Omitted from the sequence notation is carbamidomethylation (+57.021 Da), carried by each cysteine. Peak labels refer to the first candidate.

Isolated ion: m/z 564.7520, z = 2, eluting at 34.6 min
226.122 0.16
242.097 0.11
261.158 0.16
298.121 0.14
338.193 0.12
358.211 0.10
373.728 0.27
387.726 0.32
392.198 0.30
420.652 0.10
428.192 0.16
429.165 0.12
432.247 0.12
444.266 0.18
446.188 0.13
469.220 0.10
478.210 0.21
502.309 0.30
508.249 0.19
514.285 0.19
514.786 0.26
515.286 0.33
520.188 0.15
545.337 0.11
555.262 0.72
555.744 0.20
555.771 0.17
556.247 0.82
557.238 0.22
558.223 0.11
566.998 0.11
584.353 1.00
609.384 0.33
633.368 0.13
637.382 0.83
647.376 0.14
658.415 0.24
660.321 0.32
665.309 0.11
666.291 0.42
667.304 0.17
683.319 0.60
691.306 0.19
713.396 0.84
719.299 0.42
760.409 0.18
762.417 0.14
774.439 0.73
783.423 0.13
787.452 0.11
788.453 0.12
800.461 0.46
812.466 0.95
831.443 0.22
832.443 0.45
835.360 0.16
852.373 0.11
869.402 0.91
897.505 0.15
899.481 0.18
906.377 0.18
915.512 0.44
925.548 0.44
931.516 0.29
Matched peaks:
- 242.097: b2-H2O
- 261.158: y2
- 392.198: y3
- 429.165: b3-NH3
- 446.188: b3
- 478.210: internal WQY
- 555.262: y4
- 555.744: precursor-H2O 2+
- 556.247: precursor-NH3 2+
- 666.291: y5-NH3
- 683.319: y5
- 719.299: b5-H2O
- 852.373: y6-NH3
- 869.402: y6
ID: QMWQYMNK
How sure: confident
Modifications: none | Molecular formula: C50H73N13O13S2 | Calculated mass: 1127.4892 Da | Explained intensity: 28% | Bond coverage: 5 of 7 | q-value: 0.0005 | Observed mass: 1127.489 Da | Order not fixed by the main ion series: Q1-M2, N7-K8

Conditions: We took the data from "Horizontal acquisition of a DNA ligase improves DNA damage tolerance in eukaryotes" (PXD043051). Species: Adineta vaga. Sample details: material: whole animal soluble protein extract. Digestion enzyme: trypsin. Acquired on timsTOF Pro.